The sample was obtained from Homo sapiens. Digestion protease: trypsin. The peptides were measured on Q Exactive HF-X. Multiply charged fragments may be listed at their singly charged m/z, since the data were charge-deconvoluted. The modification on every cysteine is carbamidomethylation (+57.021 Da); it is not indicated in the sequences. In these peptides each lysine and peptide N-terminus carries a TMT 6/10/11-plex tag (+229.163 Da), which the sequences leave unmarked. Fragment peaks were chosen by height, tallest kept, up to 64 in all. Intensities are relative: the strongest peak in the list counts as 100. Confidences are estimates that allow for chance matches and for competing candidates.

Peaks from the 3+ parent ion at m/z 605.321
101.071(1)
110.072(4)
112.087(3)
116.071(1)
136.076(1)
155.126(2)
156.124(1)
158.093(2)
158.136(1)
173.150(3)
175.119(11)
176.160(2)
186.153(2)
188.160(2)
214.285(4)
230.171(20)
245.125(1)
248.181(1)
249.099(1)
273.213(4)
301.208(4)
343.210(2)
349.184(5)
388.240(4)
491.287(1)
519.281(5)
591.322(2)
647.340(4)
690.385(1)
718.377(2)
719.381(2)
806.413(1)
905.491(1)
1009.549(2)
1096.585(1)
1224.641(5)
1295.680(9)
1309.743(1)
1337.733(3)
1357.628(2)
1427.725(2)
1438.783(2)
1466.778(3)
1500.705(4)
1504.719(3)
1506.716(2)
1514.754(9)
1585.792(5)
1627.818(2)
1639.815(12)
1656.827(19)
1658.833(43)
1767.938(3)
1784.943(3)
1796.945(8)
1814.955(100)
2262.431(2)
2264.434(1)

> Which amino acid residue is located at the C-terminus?
That is arginine (R).

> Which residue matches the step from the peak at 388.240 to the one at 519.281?
With a residue mass of 131.040, methionine (M) matches the gap of 131.041.

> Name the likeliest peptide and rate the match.
ASMAGASSSKESSR
Est. probability: 0.99
Other candidates: none close

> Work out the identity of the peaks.
imm R-NH3 at 112.09, y1-NH3 at 158.09, y1 at 175.12, tag ion at 230.17, y2-NH3 at 245.13, a1 at 273.21, b1 at 301.21, y3 at 349.18, b2 at 388.24, a3 at 491.29, b3 at 519.28, b5 at 647.34, a6 at 690.39, b6 at 718.38, y6-NH3 at 905.49, y7 at 1009.55, y8 at 1096.59, y10 at 1224.64, y11 at 1295.68

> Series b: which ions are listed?
b1, b2, b3, b5 and b6.

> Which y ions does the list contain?
y1, y3, y7, y8, y10 and y11.

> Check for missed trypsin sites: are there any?
Missed cleavage count: 1; located after K10.